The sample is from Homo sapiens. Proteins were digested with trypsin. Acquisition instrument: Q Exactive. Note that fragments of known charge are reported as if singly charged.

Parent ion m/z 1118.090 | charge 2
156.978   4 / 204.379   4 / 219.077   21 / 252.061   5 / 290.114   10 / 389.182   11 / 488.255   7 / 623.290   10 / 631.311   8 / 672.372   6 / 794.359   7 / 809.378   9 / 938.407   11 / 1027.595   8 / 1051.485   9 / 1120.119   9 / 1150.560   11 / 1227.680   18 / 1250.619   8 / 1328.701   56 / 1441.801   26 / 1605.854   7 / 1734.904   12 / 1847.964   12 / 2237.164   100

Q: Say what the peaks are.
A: y5 = 488.255, y7 = 672.372, y10 = 1027.595, y12 = 1227.680, y13 = 1328.701, y14 = 1441.801, b2 = 219.077, b3 = 290.114, b4 = 389.182, b6 = 631.311, b7 = 794.359

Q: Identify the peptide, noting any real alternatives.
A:
- M(ox)AAVLEYLTAEILELAGNAAR [confident]

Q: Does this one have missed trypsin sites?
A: No site was missed.

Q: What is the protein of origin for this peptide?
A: Histone H2A type 2-A (H2AC18, Q6FI13), residues 52 to 72 (shared; other genes: 2).

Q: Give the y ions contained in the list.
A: y5, y7, y10, y12, y13 and y14.

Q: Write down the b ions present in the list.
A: b2, b3, b4, b6 and b7.